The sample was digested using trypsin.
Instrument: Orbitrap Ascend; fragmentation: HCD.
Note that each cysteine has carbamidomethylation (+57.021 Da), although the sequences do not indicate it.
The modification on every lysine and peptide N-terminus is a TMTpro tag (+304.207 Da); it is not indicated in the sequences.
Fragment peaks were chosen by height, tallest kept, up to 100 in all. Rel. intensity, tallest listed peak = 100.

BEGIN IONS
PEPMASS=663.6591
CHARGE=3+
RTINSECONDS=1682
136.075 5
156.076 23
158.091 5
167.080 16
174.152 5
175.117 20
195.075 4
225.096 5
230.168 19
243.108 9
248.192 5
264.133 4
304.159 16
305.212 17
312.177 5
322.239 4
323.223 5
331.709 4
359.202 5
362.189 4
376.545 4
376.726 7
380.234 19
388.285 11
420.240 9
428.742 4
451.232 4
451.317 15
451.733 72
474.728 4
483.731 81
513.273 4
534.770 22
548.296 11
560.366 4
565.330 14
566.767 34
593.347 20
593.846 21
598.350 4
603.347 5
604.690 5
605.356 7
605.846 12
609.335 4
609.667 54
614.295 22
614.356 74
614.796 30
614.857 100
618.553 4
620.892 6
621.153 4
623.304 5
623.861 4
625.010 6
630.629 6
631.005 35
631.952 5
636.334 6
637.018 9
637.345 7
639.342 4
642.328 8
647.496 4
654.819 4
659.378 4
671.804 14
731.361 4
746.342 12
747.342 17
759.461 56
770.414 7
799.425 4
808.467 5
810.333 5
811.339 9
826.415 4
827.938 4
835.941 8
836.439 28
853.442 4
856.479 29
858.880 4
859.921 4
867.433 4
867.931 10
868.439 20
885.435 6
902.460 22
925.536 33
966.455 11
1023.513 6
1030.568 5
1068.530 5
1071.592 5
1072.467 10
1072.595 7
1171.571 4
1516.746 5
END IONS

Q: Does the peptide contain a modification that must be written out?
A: Yes, the following: oxidation on M1 and phosphorylation on S8.

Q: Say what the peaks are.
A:
- tag ion, 305.212
- y(3)^2, 331.709
- b(3)^2, 362.189
- y(4)^2, 380.234
- y(1), 451.317
- b(6)-18^2, 474.728
- b(6)^2, 483.731
- b(8)-98^2, 566.767
- precursor-98^3, 631.005
- y(10)-98^2, 642.328
- b(3)-64, 659.378
- y(4), 759.461
- b(6)-64, 902.460
- y(6)-98, 925.536
- b(6), 966.455
- y(6), 1023.513

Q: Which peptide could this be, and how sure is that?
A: M[Oxidation]RDAGDPS[Phospho]PPNK (confidence 0.98)